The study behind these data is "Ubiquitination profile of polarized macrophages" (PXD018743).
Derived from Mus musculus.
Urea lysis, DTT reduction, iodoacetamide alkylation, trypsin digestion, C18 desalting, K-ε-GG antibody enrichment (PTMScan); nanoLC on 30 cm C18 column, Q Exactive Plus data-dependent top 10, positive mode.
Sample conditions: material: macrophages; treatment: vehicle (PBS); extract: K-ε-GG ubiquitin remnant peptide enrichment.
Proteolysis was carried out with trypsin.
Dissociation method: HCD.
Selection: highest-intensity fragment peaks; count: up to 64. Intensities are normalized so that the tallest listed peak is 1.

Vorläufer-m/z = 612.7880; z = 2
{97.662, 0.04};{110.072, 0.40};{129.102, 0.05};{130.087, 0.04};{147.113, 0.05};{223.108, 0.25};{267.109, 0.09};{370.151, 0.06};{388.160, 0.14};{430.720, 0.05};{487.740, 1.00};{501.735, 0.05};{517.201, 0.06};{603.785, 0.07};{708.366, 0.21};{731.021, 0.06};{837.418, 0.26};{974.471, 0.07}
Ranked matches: {"SYHETSK(gg)MK": 0.99}
Modified residues: a diglycine remnant of ubiquitin on K7
Formula: C51H81N15O18S
Bond coverage: 4 of 8
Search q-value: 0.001
Measured neutral mass: 1223.561 Da
Residues whose order the peaks leave open: S1-Y2, T5-M8
Ions assigned: {"y7^2+": 487.740, "imm H": 110.072, "y6": 837.418, "a2": 223.108, "y5": 708.366, "b3": 388.160, "internal HE": 267.109, "y7": 974.471, "p-H2O^2+": 603.785, "b4": 517.201, "b3-H2O": 370.151, "y1-H2O": 129.102, "y1": 147.113, "y1-NH3": 130.087}